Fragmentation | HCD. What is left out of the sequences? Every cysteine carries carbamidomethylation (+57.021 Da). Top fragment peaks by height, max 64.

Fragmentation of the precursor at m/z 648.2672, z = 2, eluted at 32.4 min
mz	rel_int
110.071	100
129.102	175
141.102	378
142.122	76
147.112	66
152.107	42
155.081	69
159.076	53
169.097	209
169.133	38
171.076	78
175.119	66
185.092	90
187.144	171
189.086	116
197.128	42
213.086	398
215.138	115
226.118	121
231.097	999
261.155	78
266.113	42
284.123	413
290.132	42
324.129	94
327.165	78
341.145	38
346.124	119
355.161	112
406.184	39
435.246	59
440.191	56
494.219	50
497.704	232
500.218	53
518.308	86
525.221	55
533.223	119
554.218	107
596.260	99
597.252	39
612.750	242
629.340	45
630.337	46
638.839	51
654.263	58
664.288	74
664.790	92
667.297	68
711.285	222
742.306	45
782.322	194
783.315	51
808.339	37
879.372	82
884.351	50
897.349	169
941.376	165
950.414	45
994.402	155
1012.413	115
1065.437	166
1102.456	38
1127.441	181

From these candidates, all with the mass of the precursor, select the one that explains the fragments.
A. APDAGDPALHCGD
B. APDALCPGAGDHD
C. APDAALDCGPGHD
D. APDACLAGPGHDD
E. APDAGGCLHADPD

Option E. b and y ions that find a matching peak: 8 for A, 7 for B, 7 for C, 7 for D and 17 for E.

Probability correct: 0.99
Ions assigned: 231.097 = y2 | 346.124 = y3 | 554.218 = y5 | 667.297 = y6 | 884.351 = y8 | 941.376 = y9 | 1012.413 = y10 | 1127.441 = y11 | 612.750 = y12++ | 169.097 = b2 | 284.123 = b3 | 355.161 = b4 | 879.372 = b9 | 440.191 = b9++ | 950.414 = b10 | 1065.437 = b11 | 533.223 = b11++ | 213.086 = y2-H2O | 994.402 = y10-H2O | 497.704 = y10-H2O++ | 266.113 = b3-H2O | 141.102 = a2 | 327.165 = a4 | 324.129 = internal-HAD | 341.145 = internal-PDAG | 110.071 = immonium H